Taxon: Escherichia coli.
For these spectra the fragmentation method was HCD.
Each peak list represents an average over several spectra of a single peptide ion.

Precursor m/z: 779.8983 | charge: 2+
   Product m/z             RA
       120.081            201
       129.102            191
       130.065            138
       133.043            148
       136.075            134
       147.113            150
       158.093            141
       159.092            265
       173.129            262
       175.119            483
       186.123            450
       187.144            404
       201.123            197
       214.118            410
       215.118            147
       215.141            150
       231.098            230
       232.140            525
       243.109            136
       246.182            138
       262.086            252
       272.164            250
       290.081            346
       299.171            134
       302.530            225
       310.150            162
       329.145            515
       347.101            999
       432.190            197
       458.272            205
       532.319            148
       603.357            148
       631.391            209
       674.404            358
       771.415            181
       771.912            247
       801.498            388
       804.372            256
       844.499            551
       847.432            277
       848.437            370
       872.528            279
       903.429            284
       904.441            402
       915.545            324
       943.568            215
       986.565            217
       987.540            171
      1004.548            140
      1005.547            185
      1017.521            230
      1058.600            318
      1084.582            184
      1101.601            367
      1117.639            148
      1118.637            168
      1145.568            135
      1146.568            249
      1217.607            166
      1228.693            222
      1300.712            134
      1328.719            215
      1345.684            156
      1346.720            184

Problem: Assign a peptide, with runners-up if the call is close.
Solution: TLGAAEIVC[+57.0215]ADVSPR
Match confidence: 99%

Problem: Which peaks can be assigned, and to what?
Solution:
175.119 → y1
458.272 → y4
804.372 → y7
903.429 → y8
1145.568 → y10
215.141 → b2
272.164 → b3
158.093 → y1-NH3
187.144 → a2
133.043 → imm C(cam)